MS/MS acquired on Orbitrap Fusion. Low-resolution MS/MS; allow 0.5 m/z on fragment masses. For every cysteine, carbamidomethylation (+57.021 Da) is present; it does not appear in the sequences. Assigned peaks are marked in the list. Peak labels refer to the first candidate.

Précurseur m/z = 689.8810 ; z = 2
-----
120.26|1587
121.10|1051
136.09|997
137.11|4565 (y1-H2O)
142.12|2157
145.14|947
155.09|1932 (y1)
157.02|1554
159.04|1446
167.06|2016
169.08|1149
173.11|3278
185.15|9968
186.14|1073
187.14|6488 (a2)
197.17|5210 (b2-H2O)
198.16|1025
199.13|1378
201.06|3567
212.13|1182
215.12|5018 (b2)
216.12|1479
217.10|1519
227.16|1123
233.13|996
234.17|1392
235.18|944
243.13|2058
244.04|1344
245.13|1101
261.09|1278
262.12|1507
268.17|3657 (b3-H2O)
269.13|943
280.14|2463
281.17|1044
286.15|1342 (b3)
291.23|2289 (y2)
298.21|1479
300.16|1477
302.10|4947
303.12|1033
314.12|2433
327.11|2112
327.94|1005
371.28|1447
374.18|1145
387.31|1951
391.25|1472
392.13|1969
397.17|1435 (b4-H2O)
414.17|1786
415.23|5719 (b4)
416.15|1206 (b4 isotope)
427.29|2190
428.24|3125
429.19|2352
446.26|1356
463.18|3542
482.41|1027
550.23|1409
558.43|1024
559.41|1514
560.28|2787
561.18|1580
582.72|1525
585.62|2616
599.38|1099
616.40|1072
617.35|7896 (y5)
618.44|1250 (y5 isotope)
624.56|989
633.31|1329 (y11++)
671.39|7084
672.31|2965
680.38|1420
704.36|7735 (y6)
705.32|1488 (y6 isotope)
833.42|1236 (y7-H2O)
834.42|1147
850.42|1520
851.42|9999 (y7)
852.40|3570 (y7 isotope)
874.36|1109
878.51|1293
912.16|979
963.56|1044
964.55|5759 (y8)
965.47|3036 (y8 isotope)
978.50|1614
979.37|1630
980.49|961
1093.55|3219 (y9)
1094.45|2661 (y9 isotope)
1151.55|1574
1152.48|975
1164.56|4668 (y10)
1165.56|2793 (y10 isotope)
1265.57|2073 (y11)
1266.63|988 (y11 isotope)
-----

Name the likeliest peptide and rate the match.
ITAEIFSPNDK[Label:13C(6)15N(2)]K[Label:13C(6)15N(2)]
Estimated confidence: almost certain, 99%

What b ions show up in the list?
b2, b3 and b4.

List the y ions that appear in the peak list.
y1, y2, y5, y6, y7, y8, y9, y10 and y11.

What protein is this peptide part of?
Oxysterol-binding protein-related protein 9 (OSBPL9, Q96SU4), residues 605 to 616.